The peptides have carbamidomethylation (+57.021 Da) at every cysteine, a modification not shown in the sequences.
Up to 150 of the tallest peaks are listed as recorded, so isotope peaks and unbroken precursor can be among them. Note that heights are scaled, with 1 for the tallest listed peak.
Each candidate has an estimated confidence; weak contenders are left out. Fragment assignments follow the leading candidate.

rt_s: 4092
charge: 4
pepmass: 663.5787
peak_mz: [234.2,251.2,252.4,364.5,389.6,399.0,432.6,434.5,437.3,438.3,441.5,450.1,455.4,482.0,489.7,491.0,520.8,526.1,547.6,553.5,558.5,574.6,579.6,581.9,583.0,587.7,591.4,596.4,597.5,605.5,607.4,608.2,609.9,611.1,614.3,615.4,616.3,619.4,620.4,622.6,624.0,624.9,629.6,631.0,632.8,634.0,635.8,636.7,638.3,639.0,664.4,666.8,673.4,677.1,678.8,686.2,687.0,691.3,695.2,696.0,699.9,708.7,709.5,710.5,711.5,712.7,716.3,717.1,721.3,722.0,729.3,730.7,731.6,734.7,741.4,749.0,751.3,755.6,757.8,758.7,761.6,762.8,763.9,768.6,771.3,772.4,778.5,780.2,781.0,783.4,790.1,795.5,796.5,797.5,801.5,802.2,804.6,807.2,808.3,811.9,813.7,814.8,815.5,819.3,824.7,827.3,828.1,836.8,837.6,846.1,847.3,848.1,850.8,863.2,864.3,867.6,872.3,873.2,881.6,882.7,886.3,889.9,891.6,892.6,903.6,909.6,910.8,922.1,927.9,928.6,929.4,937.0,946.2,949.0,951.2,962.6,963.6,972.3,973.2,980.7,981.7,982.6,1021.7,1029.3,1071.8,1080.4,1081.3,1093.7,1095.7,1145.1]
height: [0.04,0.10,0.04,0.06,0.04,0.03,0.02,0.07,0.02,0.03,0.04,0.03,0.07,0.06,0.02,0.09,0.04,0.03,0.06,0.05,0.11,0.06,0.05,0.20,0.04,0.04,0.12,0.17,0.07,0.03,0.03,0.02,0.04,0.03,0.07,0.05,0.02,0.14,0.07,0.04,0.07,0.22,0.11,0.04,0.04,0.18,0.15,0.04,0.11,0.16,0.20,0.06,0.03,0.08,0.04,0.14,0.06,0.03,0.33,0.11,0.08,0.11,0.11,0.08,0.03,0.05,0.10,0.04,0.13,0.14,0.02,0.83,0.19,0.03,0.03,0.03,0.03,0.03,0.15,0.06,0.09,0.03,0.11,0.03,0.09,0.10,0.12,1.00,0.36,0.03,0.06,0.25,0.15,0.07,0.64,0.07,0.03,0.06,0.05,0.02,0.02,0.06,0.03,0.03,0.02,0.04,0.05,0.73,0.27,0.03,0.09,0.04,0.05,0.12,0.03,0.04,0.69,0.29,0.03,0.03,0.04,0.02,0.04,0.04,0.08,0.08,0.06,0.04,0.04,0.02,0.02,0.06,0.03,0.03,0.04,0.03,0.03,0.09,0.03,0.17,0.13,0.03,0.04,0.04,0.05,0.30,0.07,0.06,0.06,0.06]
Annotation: 596.4 -> y6; 638.3 -> y13++; 695.2 -> y14++ +L; 730.7 -> y15++ +A; 780.2 -> y16++ +V; 836.8 -> y17++ +L; 872.3 -> y18++ +A; 1080.4 -> y22++; 251.2 -> b2 +LH; 909.6 -> b8; 980.7 -> b9 +A; 491.0 -> b9++; 1093.7 -> b10 +L; 629.6 -> y13-H2O++; 778.5 -> b7-H2O; 708.7 -> b14-H2O++; 709.5 -> y7 or b6; 972.3 -> y20++ or b19++; 597.5 -> y6 M+1; 981.7 -> b9 M+1
Putative peptide: LHLETDSLALVALGALDTALYAAGSK plus a calcium ion in place of two protons (+37.947 Da), site not determined
Estimated probability: 0.90
Also possible: nothing close
Measured neutral mass: 2650.286 Da

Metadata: Organism(s): Homo sapiens. Experimental condition: material: cerebrospinal fluid; clinical group: pneumococcal meningitis; time: hospital admission, before antibiotics. Peptides were produced with trypsin as the protease. Fragment spectra were generated by CID and measured on LTQ Orbitrap. Low-resolution MS/MS; allow 0.5 m/z on fragment masses.